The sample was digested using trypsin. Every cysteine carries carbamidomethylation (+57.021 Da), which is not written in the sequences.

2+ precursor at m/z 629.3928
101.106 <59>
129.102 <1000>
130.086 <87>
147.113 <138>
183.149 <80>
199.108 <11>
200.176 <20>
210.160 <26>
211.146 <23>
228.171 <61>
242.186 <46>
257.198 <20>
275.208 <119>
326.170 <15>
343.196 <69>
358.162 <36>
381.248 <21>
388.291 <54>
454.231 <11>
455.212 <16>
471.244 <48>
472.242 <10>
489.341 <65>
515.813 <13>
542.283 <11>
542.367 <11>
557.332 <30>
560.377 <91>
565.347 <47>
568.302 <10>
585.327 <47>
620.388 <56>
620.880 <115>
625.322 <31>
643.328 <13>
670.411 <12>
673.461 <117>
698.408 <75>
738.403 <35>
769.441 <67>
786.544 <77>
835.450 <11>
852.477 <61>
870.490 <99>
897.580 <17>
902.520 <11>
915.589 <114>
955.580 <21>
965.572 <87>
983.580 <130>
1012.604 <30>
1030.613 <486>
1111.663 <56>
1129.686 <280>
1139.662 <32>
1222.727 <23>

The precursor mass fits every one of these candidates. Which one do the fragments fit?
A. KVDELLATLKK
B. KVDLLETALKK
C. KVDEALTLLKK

Option A. In terms of matched b and y ions, the counts are 21 for A, 15 for B and 15 for C.

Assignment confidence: 0.99
Peak assignments: 101.106 [a1]; 129.102 [y1-H2O]; 130.086 [y1-NH3]; 147.113 [y1]; 200.176 [a2]; 210.160 [b2-H2O]; 211.146 [b2-NH3]; 228.171 [b2]; 242.186 [int. LK]; 257.198 [y2-H2O]; 275.208 [y2]; 326.170 [b3-NH3]; 343.196 [b3]; 358.162 [int. DEL]; 388.291 [y3]; 454.231 [b4-H2O]; 455.212 [b4-NH3]; 471.244 [int. DELL]; 472.242 [b4]; 489.341 [y4]; 515.813 [y9^2]; 542.367 [y5-H2O]; 557.332 [a5]; 560.377 [y5]; 565.347 [y10^2]; 568.302 [b5-NH3]; 585.327 [b5]; 620.388 [precursor-H2O^2]; 620.880 [precursor-NH3^2]; 670.411 [a6]; 673.461 [y6]; 698.408 [b6]; 769.441 [b7]; 786.544 [y7]; 852.477 [b8-H2O]; 870.490 [b8]; 897.580 [y8-H2O]; 915.589 [y8]; 955.580 [a9]; 965.572 [b9-H2O]; 983.580 [b9]; 1012.604 [y9-H2O]; 1030.613 [y9]; 1111.663 [b10]; 1129.686 [y10]